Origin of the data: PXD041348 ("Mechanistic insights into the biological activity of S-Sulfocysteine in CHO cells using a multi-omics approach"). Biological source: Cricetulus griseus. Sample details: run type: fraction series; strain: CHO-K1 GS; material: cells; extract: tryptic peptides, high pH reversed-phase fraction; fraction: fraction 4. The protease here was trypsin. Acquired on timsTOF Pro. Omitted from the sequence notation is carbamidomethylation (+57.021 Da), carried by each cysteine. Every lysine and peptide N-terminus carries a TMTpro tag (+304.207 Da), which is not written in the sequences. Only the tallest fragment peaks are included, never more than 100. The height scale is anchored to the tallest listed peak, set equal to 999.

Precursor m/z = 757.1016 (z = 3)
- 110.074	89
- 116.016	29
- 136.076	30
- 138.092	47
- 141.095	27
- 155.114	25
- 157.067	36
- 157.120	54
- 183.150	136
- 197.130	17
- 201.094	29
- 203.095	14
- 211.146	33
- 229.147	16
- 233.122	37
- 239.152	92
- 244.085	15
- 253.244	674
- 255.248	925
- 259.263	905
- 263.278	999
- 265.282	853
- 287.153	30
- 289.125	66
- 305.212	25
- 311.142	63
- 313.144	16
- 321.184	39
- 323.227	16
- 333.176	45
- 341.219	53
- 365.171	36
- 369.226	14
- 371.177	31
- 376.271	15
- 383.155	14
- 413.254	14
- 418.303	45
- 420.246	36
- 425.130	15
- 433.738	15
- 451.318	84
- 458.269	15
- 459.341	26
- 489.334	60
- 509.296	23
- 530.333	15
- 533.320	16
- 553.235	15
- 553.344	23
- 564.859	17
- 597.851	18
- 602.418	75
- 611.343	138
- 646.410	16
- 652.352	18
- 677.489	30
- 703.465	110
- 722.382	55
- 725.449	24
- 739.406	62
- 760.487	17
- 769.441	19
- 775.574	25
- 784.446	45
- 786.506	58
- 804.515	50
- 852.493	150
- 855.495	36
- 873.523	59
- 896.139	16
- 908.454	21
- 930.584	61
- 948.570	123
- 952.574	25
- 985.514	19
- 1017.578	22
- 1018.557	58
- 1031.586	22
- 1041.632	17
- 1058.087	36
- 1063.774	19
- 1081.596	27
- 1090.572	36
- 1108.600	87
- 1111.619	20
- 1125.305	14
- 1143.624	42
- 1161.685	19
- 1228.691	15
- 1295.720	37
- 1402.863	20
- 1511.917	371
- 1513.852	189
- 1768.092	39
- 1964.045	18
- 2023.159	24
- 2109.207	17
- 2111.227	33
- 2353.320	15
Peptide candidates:
  LALTTSGCPLVIQCK, probability 0.90
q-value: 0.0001
Matched peaks: 305.212 tag ion | 418.303 b1+ | 451.318 y1+ | 489.334 b2+ | 602.418 b3+ | 611.343 y2+ | 703.465 b4+ | 722.382 y3-NH3+ | 739.406 y3+ | 786.506 b5-H2O+ | 804.515 b5+ | 852.493 y4+ | 873.523 b6-H2O+ | 948.570 b7+ | 1090.572 b8-H2O+ | 1108.600 b8+ | 1161.685 y7+